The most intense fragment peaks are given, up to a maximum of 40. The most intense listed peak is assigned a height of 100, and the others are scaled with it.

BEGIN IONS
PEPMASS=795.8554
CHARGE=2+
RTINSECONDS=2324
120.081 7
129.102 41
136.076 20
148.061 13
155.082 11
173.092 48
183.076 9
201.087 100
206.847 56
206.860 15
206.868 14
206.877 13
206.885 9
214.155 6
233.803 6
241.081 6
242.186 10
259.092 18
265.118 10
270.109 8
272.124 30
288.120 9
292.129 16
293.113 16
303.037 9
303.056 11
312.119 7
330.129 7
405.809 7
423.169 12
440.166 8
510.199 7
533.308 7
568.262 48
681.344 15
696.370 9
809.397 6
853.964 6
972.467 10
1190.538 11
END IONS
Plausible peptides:
- AEAESMYQIKYEE: 0.99
Chemical formula: C69H103N15O26S
Calculated monoisotopic mass: 1589.6919 Da
Precursor mass error: +2.7 ppm
Share of listed intensity explained: 66%
Organism: Homo sapiens
Precursor neutral mass: 1589.696 Da
Cleavage: one end was not made by the enzyme
Assignments: 136.08 is Y immonium, 148.06 is y1, 173.09 is a2, 183.08 is b2-18, 201.09 is b2, 242.19 is int(IK), 259.09 is y2-18, 265.12 is int(YE-28), 270.11 is int(AES-18), 272.12 is b3, 288.12 is int(AES), 292.13 is int(YQ), 293.11 is int(YE), 312.12 is int(EAE-18), 330.13 is int(EAE), 423.17 is int(MYQ), 440.17 is y3, 510.20 is int(SMYQ), 533.31 is int(YQIK), 568.26 is y4, 681.34 is y5, 809.40 is y6, 972.47 is y7, 1190.54 is y9

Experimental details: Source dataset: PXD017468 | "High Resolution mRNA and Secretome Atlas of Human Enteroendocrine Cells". The sample under study is from Homo sapiens. Experimental condition: material: organoid conditioned medium; treatment: forskolin; dose: 10 µM; time: 24 h secretion after 5 days differentiation; extract: 10 kDa filtrate, endogenous peptides. For digestion, trypsin was used. Mass spectrometer: Q Exactive HF. Fragmentation method: HCD.